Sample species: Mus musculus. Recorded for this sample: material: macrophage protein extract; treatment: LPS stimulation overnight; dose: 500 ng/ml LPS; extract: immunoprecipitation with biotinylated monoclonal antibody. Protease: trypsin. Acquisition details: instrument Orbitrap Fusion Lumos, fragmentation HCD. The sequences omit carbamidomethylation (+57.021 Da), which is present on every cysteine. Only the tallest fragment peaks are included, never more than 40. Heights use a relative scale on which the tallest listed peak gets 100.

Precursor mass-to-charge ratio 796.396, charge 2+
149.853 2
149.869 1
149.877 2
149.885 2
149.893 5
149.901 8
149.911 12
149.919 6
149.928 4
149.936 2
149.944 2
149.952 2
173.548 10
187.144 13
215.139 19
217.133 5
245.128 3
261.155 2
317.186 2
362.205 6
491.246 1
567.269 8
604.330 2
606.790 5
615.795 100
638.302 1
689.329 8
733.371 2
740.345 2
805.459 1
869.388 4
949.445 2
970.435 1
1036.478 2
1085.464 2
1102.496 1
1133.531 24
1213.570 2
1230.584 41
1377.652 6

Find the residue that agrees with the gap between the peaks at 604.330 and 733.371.
The match is glutamate (E): gap 129.041, residue mass 129.043.

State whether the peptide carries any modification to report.
Negative.

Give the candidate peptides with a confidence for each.
TLFPPSSEELETNK (confident)

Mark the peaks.
187.144 -> a2; 215.139 -> b2; 217.133 -> int(FP-CO); 245.128 -> int(FP); 261.155 -> y2; 362.205 -> b3; 491.246 -> y4; 567.269 -> y10²⁺; 604.330 -> y5; 606.790 -> y11-H2O²⁺; 615.795 -> y11²⁺; 689.329 -> y12²⁺; 733.371 -> y6; 949.445 -> y8; 1036.478 -> y9; 1133.531 -> y10; 1230.584 -> b11; 1377.652 -> y12

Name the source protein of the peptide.
Ig lambda-1 chain C region (P01843), residues 9 to 22; number of other genes with the same peptide: 5.

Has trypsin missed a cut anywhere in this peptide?
No missed cleavages.

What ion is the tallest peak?
The peak at m/z 615.795 is y11²⁺: the last 11 residues (PPSSEELETNK), charge 2+.